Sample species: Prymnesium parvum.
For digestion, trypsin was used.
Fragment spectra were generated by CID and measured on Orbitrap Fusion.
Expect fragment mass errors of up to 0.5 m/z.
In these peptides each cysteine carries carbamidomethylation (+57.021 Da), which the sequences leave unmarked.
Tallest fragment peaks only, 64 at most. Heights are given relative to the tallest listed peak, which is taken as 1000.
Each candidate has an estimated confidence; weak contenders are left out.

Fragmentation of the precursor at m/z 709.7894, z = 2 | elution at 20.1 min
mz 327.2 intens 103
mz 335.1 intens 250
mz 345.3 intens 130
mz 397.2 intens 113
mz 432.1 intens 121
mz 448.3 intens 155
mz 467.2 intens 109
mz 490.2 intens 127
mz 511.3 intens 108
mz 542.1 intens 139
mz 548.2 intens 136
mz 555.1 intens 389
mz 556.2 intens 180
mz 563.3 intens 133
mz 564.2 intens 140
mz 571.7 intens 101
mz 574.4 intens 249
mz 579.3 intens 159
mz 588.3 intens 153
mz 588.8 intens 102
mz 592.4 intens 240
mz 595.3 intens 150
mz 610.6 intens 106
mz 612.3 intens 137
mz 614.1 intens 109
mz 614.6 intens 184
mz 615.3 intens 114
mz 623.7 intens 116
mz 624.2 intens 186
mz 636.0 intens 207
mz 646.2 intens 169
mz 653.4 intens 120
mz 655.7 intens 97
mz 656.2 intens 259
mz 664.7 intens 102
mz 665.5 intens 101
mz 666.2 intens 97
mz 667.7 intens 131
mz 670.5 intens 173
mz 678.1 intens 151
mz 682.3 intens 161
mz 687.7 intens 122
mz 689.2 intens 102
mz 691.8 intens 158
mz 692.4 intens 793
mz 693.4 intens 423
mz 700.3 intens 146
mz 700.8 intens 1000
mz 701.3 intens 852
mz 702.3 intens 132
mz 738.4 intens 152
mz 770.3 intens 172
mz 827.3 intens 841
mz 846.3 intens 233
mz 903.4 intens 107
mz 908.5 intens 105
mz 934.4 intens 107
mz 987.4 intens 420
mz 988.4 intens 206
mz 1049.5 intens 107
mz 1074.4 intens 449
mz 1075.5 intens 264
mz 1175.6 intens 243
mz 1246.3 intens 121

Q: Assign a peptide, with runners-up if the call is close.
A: TAATSCGGGTGYCR
Est. probability: 99%

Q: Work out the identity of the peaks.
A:
| m/z | ion |
|---|---|
| 335.1 | y(2) |
| 555.1 | y(4) |
| 656.2 | y(5) |
| 770.3 | y(7) |
| 827.3 | y(8) |
| 987.4 | y(9) |
| 1074.4 | y(10) |
| 1175.6 | y(11) |
| 588.3 | y(11)++ |
| 623.7 | y(12)++ |
| 345.3 | b(4) |
| 432.1 | b(5) |
| 592.4 | b(6) |
| 327.2 | b(4)-H2O |
| 574.4 | b(6)-H2O |
| 846.3 | b(10)-H2O |
| 903.4 | b(11)-H2O |
| 564.2 | a(6) |
| 700.8 | precursor-H2O++ |
| 556.2 | y(4) isotope |
| 988.4 | y(9) isotope |
| 1075.5 | y(10) isotope |

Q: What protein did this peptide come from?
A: Disintegrin domain-containing protein (AB1Y20_014363, A0AB34IGL3), residues 715 to 728 (other genes whose proteins hold it: 1).